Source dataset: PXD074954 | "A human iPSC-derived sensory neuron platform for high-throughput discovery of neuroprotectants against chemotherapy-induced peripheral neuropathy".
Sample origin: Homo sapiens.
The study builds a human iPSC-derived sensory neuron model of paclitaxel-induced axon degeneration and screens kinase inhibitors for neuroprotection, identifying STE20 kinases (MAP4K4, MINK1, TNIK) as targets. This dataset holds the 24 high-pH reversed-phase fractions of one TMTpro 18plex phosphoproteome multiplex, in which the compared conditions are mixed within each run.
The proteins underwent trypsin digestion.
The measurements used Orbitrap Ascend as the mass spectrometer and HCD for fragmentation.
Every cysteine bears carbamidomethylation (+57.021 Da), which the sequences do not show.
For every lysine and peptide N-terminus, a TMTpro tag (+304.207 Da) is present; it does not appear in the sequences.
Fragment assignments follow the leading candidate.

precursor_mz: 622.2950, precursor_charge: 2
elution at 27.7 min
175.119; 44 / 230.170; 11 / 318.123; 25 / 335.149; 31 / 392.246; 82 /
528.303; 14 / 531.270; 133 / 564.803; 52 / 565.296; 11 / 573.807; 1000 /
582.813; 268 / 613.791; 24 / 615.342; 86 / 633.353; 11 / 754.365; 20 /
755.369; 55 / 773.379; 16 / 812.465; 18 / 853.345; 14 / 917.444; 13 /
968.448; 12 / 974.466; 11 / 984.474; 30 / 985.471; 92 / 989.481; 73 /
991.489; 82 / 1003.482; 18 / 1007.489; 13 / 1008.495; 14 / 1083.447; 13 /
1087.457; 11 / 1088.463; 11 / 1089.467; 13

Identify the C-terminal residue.
R = arginine.

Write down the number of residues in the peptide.
8 residues long.

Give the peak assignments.
175.119 y(1) | 318.123 y(2)-17 | 335.149 y(2) | 392.246 b(1) | 528.303 b(3)-18 | 531.270 y(4) | 613.791 precursor-17(2+) | 615.342 b(4)-98 | 754.365 y(7)-98

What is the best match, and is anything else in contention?
SPGS(ph)PVCR
Confidence in the match: 0.98
Also possible: none

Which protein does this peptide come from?
Glucocorticoid-induced transcript 1 protein (GLCCI1, Q86VQ1), residues 145 to 152.

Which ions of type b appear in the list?
b1.